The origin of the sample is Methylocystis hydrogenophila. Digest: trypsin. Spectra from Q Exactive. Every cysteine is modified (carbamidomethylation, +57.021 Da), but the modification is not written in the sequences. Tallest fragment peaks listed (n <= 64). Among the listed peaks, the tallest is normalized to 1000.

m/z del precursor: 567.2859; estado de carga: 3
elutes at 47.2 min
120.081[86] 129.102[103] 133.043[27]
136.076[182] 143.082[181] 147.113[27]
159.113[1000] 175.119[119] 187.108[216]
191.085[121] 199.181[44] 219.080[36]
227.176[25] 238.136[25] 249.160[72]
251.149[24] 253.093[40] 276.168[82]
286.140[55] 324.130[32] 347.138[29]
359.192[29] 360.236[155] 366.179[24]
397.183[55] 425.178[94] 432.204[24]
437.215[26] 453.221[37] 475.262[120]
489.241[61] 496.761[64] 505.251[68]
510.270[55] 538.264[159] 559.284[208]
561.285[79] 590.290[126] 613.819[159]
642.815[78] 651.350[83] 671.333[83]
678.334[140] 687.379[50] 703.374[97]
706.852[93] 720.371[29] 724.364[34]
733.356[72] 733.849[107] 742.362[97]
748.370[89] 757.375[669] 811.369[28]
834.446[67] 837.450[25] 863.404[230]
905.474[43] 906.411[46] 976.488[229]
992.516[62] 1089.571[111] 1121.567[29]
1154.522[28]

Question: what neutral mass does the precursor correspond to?
1698.836 Da = 3 × (m/z − 1.00728).

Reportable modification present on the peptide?
No, nothing to report.

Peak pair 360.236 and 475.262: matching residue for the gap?
The spacing comes out at 115.026. That corresponds to aspartate (D), residue mass 115.027.

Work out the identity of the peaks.
y1 +R	175.119
y3 +GK	360.236
y4 +D	475.262
y4 2+	238.136
y5 +D	590.290
y6 +L	703.374
y7 +C	863.404
y7 2+	432.204
y8 +I	976.488
y9 +L	1089.571
y10 2+ +H	613.819
y11 2+ +D	671.333
y12 2+ +A	706.852
y13 2+ +T	757.375
y13 3+	505.251
b2 +SV	187.108
b4 +TA	359.192
b7 +DHL	724.364
b8 +I	837.450
y13-H2O 2+	748.370
a2	159.113
parent-H2O 3+	561.285
int. LI-CO	199.181
int. LI	227.176
int. HL	251.149
int. DH	253.093
int. ADH	324.130
int. DHL	366.179
int. TADH	425.178
int. ADHL	437.215
Imm-C(cam)	133.043

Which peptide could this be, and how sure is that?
{"SVTADHLICLDDGKR": "99%"}
Another precursor seems to contribute: SMQAYESAFKPGETR, 3+, precursor 567.93. Ions: b2 219.080, y2 276.168, b3 347.138, y5 559.284, y6 687.379, y7 834.446, y9 992.516, y10 1121.567